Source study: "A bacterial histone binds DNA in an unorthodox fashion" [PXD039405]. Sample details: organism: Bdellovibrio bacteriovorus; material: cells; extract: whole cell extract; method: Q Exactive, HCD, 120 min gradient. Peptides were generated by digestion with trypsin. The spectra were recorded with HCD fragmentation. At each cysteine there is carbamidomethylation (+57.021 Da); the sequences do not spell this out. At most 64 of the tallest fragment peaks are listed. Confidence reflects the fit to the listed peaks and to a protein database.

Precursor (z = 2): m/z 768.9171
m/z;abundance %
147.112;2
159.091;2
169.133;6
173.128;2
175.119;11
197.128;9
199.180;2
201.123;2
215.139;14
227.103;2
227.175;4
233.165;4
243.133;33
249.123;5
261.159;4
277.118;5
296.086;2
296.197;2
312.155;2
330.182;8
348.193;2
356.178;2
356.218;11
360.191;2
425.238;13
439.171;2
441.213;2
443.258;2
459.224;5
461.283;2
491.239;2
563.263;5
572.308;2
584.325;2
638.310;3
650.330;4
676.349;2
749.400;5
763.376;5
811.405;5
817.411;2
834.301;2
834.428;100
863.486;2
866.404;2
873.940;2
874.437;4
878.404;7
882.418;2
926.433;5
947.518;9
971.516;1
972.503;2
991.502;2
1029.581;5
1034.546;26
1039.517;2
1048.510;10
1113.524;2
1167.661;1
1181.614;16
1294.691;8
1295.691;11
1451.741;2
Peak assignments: PV-CO internal 169.133, SI-CO internal 173.128, y(1) 175.119, PV internal 197.128, SI internal 201.123, a(2) 215.139, LF-CO internal 233.165, b(2) 243.133, LF internal 261.159, LFS-H2O internal 330.182, LFS internal 348.193, b(3) 356.218, y(5) 491.239, b(5)-H2O 572.308, y(6) 638.310, y(8)-NH3 817.411, y(8) 834.428, y(9) 947.518, y(10) 1034.546, y(11) 1181.614, y(12) 1294.691, y(12) isotope 1295.691
Best match: IELFSIPVFGAGMR
Probability correct: 99%
Modifications: none
Chemical formula: C72H113N17O18S
Precursor mass error: +1.7 ppm
Intensity explained: 68%
Backbone bonds with an ion: 8 of 13
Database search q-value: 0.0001
Protein match: 1-acyl-sn-glycerol-3-phosphate acyltransferase (B9G79_09835, A0A1Z3N8Q4)
Protein positions: 102-115
Organism: Bdellovibrio bacteriovorus